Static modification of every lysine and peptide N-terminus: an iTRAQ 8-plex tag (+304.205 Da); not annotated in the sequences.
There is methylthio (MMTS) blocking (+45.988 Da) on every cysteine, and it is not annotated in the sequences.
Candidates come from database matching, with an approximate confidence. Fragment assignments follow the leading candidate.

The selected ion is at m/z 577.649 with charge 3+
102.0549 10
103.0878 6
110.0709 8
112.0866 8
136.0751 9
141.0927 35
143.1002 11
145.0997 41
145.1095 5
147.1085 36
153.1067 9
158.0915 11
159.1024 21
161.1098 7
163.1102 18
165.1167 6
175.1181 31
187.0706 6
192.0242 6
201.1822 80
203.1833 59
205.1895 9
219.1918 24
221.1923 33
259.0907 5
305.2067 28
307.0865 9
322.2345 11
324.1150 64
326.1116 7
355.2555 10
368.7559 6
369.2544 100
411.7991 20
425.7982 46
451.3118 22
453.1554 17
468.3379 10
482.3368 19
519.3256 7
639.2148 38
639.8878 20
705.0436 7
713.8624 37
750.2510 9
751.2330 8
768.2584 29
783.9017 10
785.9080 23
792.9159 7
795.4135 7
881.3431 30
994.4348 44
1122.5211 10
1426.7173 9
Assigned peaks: 175.1181 is y1 +R, 324.1150 is y2 +C, 453.1554 is y3 +E, 639.2148 is y5 +GE, 768.2584 is y6 +E, 881.3431 is y7 +L, 994.4348 is y8 +L, 369.2544 is b1++ +K, 425.7982 is b2++ +L, 482.3368 is b3++ +L, 639.8878 is b6++ +EGE, 158.0915 is y1-NH3, 307.0865 is y2-NH3, 750.2510 is y6-H2O, 751.2330 is y6-NH3, 187.0706 is internal-EG, 259.0907 is internal-EE, 102.0549 is Imm-E, 112.0866 is Imm-R-NH3
Assignment: KLLEGEECR
How sure: confident
Modified residues: only the fixed ones
Explained intensity: 44%
Neutral mass: 1729.925 Da

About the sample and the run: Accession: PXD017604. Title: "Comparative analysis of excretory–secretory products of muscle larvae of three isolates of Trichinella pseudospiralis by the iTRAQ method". Organism of origin: Trichinella pseudospiralis. Cleavage enzyme: trypsin. The spectra were recorded on Q Exactive.